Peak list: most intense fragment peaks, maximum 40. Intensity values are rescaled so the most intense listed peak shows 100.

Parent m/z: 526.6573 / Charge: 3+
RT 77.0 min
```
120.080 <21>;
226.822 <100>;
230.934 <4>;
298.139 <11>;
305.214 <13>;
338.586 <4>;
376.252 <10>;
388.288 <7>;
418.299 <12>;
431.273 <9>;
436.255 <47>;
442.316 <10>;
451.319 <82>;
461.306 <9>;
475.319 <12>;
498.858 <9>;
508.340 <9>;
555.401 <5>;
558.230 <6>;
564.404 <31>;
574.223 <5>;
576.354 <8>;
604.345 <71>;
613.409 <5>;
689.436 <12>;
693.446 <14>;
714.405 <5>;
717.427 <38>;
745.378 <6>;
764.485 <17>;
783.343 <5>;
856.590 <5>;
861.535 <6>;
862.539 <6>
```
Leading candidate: (+304.21)-MPALPAELK(+304.21), confident
Modifications: a TMTpro tag on the N-terminus and a TMTpro tag on K9
Calculated mass: 1576.9508 Da
Mass error: -0.4 ppm
Cleavages seen: 7 of 8
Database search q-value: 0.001
Protein: YdhG-like domain-containing protein (ydeI, Q6MNN3)
Position in protein: 131-139
Precursor neutral mass: 1576.950 Da
Peaks accounted for:
```
120.080 <21> n/a;
226.822 <100> n/a;
230.934 <4> n/a;
298.139 <11> internal PAE;
305.214 <13> intact tag;
338.586 <4> n/a;
376.252 <10> n/a;
388.288 <7> n/a;
418.299 <12> n/a;
431.273 <9> y5²⁺;
436.255 <47> b1;
442.316 <10> n/a;
451.319 <82> y1;
461.306 <9> n/a;
475.319 <12> n/a;
498.858 <9> n/a;
508.340 <9> n/a;
555.401 <5> n/a;
558.230 <6> n/a;
564.404 <31> y2;
574.223 <5> n/a;
576.354 <8> a3;
604.345 <71> b3;
613.409 <5> n/a;
689.436 <12> a4;
693.446 <14> y3;
714.405 <5> n/a;
717.427 <38> b4;
745.378 <6> n/a;
764.485 <17> y4;
783.343 <5> n/a;
856.590 <5> n/a;
861.535 <6> y5;
862.539 <6> n/a
```

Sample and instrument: Sampled organism(s): Bdellovibrio bacteriovorus HD100. Recorded for this sample: strain: HD100 and K-12 MG1655; material: cell pellet; genotype: wild type; medium: Ca/HEPES buffer. Proteolysis was carried out with trypsin. Recorded on Orbitrap Fusion Lumos.